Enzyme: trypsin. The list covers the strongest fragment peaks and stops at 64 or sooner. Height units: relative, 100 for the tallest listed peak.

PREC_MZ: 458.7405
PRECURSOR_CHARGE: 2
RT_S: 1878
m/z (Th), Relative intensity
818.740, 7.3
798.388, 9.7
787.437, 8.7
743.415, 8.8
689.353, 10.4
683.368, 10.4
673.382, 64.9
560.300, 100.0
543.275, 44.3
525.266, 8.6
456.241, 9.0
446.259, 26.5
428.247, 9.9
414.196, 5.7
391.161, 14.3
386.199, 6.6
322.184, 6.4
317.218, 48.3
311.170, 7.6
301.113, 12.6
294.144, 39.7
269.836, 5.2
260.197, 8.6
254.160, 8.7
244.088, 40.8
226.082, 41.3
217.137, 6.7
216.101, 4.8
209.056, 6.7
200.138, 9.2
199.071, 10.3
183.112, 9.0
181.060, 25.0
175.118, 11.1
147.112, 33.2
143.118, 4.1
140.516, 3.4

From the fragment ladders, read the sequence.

The precursor is at m/z 458.7405, its charge is 2+, and its neutral mass is 915.466 Da.

For the y series, read from the C-terminus and start from water plus a proton (19.018):
y1 147.112: +128.094 = K
y2 260.197: +113.085 = L/I
y3 317.218: +57.021 = G
y4 446.259: +129.041 = E
y5 560.300: +114.041 = N
y6 673.382: +113.082 = L/I
y7 787.437: +114.055 = N
Interval from the last y ion to the full peptide (MH+): 129.04 = E

For the matched peptide, ENINEGLK, the calculated mass is 915.466 Da. The steps do not tell L from I, so the letters chosen there are not shown by the ladders.

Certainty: 99%
Assigned peaks:
- y1, 147.112
- y2, 260.197
- y3, 317.218
- y4, 446.259
- y5, 560.300
- y6, 673.382
- y7, 787.437
- b2, 244.088
- y4-H2O, 428.247
- y5-NH3, 543.275
- b2-H2O, 226.082
- a2, 216.101
- internal NEG, 301.113
- internal INEG, 414.196